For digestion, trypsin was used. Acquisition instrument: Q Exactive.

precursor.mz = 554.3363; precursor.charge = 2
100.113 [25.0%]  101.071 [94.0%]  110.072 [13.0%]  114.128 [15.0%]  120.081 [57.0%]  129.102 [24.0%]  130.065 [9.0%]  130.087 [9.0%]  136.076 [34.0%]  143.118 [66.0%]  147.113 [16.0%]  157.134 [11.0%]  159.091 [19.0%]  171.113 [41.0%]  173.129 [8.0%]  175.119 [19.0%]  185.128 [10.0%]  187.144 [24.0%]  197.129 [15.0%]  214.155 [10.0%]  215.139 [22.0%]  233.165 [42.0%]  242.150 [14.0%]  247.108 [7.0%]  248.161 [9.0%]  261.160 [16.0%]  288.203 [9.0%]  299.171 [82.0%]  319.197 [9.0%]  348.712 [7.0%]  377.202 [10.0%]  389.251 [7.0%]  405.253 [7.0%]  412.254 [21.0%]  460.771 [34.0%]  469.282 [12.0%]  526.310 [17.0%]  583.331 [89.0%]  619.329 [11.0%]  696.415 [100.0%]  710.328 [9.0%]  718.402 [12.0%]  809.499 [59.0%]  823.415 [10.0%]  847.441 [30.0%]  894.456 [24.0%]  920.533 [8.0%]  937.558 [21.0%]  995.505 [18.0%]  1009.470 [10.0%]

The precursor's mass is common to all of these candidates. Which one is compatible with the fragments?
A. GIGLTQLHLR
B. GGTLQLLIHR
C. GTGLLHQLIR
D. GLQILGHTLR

Candidate D.

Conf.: firm
What each peak is:
101.07: Q immonium
110.07: H immonium
143.12: a2
171.11: b2
175.12: y1
187.14: int(TL-CO)
197.13: int(TL-H2O)
214.16: int(LQ-CO)
215.14: int(TL)
242.15: int(LQ)
288.20: y2
299.17: b3
348.71: y6^2
389.25: y3
405.25: y7^2
412.25: b4
460.77: y8-NH3^2
469.28: y8^2
526.31: y4
583.33: y5
696.42: y6
809.50: y7
920.53: y8-NH3
937.56: y8